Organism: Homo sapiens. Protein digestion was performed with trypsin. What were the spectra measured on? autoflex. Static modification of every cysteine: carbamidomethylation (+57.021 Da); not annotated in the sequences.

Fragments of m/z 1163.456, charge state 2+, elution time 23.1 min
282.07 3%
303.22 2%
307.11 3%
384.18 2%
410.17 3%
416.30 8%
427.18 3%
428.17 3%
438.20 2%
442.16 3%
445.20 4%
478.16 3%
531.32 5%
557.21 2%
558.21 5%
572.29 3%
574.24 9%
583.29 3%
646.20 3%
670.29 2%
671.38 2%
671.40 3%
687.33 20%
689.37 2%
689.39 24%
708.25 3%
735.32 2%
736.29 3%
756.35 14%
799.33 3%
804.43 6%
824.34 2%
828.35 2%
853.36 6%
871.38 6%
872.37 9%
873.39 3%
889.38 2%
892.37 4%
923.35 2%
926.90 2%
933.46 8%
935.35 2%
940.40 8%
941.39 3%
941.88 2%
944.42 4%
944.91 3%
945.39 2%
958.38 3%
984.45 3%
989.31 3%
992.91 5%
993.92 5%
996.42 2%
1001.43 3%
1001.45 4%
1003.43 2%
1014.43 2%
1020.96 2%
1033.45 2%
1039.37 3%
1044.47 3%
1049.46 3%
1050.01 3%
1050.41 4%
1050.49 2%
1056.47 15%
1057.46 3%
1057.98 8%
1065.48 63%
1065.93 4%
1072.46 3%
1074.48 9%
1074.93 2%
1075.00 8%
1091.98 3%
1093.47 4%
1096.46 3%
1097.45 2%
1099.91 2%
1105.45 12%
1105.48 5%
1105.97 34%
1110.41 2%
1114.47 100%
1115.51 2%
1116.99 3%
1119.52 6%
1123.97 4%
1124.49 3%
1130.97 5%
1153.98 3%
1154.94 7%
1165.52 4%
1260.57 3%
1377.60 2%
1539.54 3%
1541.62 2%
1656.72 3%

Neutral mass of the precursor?
In daltons, 2324.897, from (m/z − 1.00728) × 2.

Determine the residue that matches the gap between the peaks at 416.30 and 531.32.
The gap amounts to 115.02; the matching residue is aspartate (D) at residue mass 115.03.

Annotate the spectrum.
416.30  y3
531.32  y4
689.39  y6
933.46  y8
1119.52  y10
445.20  b4
574.24  b5
687.33  b6
671.38  y6-H2O
1541.62  y14-H3PO4
892.37  y16-H3PO4^2
992.91  y18-H3PO4^2
1050.41  y19-H3PO4^2
670.29  b6-NH3
756.35  b7-H3PO4
871.38  b8-H3PO4
1539.54  b14-H3PO4
1114.47  precursor-H3PO4^2
1154.94  precursor-NH3^2

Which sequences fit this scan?
KDSNELS[Phospho]DS[Phospho]AGEEDSADLKR, confident, 99%